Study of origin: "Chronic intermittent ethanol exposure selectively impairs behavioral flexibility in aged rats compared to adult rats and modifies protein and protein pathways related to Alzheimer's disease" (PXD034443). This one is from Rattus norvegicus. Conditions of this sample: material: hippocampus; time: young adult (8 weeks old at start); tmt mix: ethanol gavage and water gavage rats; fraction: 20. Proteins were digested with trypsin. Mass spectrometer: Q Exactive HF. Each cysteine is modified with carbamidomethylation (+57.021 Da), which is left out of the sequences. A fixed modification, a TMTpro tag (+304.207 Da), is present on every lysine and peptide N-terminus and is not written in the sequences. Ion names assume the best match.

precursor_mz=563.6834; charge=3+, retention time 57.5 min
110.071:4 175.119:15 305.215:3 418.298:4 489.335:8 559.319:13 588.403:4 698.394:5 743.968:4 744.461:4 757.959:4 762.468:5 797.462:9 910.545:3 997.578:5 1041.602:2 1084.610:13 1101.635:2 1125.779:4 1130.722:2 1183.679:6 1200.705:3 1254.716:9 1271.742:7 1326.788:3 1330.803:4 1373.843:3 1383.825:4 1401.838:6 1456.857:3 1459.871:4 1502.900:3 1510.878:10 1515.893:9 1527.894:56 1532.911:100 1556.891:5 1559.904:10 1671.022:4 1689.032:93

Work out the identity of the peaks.
y1: 175.119
y5: 559.319
y10: 1101.635
y11: 1200.705
y12: 1271.742
b1: 418.298
b2: 489.335
b3: 588.403
b5: 762.468
b8: 1130.722
b11: 1401.838
b12++: 757.959
y6-NH3: 698.394
y7-NH3: 797.462
y8-NH3: 910.545
y9-NH3: 997.578
y10-NH3: 1084.610
y11-NH3: 1183.679
y12-NH3: 1254.716
b5-H2O: 744.461
b11-H2O: 1383.825
a11: 1373.843
p: 1689.032
tag ion: 305.215

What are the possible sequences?
  LAVSSIVRPSSIR (prob. 0.99)

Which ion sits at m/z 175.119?
That's y1 at m/z 175.119, in other words the last residue (R), charge 1+.